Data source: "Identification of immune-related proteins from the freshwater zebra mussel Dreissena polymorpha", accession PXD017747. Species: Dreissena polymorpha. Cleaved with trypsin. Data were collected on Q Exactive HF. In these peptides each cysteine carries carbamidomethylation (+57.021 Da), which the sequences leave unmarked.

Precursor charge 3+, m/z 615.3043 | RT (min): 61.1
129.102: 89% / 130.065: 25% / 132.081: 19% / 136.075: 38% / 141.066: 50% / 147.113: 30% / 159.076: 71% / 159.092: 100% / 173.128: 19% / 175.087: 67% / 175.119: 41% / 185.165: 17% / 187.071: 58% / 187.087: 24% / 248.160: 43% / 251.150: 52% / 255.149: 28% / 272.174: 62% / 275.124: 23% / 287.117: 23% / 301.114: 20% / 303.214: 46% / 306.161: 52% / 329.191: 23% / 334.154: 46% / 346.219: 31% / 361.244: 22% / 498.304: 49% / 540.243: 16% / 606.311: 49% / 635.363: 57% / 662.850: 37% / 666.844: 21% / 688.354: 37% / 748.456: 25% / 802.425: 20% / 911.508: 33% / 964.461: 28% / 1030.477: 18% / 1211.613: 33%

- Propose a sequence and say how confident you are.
  GEFWLGNEYIHHLTK
Conf.: 0.90
Other contenders: none

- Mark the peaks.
  129.10 (y1-H2O) | 136.08 (immonium Y) | 147.11 (y1) | 159.08 (a2) | 159.09 (immonium W) | 187.07 (b2) | 248.16 (y2) | 251.15 (IH internal) | 275.12 (HH internal) | 301.11 (GNE internal) | 306.16 (FW-CO internal) | 334.15 (FW internal) | 361.24 (y3) | 498.30 (y4) | 606.31 (y10++) | 635.36 (y5) | 662.85 (y11++) | 911.51 (y7) | 1211.61 (y10)

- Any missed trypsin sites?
  Missed sites: 0.

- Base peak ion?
  The peak at m/z 159.092 belongs to immonium W, i.e. the immonium ion of tryptophan.